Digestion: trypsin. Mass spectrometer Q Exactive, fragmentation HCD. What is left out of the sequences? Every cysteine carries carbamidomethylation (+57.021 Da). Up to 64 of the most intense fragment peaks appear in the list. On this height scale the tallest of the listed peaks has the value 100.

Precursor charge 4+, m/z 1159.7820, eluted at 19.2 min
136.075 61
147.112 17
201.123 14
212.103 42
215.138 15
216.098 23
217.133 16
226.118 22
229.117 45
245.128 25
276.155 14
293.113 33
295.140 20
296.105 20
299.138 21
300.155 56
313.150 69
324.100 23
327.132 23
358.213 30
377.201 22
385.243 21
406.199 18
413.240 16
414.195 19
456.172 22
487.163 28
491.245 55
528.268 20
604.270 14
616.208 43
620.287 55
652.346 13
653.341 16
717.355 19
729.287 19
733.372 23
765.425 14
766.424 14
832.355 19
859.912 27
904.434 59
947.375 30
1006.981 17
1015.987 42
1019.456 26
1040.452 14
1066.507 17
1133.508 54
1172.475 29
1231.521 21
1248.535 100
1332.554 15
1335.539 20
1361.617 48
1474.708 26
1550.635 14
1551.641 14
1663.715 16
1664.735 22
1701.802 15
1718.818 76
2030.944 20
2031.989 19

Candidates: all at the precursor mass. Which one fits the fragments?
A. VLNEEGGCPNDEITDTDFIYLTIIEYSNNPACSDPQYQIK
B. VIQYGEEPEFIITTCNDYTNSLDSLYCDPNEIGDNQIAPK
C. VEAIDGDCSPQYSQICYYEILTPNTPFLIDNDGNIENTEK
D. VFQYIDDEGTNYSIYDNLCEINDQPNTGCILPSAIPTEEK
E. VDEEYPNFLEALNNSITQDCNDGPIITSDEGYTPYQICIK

Pick C, VEAIDGDCSPQYSQICYYEILTPNTPFLIDNDGNIENTEK. b and y ions that find a matching peak: 1 for A, 1 for B, 26 for C, 2 for D and 1 for E.

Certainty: firm
Annotation: Y immonium = 136.075; y1+ = 147.112; a2+ = 201.123; internal PN = 212.103; internal LT = 215.138; internal SQ = 216.098; internal PF-CO = 217.133; internal PQ = 226.118; b2+ = 229.117; internal PF = 245.128; y2+ = 276.155; internal YE = 293.113; internal SPQ-H2O = 295.140; internal CY-CO = 296.105; internal YY-CO = 299.138; b3+ = 300.155; internal SPQ = 313.150; internal CY = 324.100; internal YY = 327.132; internal PFL = 358.213; y3+ = 377.201; a4+ = 385.243; internal YEI = 406.199; b4+ = 413.240; internal TPNT = 414.195; internal YYE = 456.172; internal CYY = 487.163; y4+ = 491.245; b5+ = 528.268; internal PQYSQ = 604.270; internal CYYE = 616.208; y5+ = 620.287; internal PQYSQI = 717.355; y6+ = 733.372; y15++ = 859.912; y8+ = 904.434; b9+ = 947.375; y18-H2O++ = 1006.981; y18++ = 1015.987; y9+ = 1019.456; y19++ = 1066.507; y10+ = 1133.508; b11+ = 1172.475; y11+ = 1248.535; b12+ = 1335.539; y12+ = 1361.617; y13+ = 1474.708; b14+ = 1550.635; b14+ M+1 = 1551.641; b15+ = 1663.715; y15-NH3+ = 1701.802; y15+ = 1718.818; y18+ = 2030.944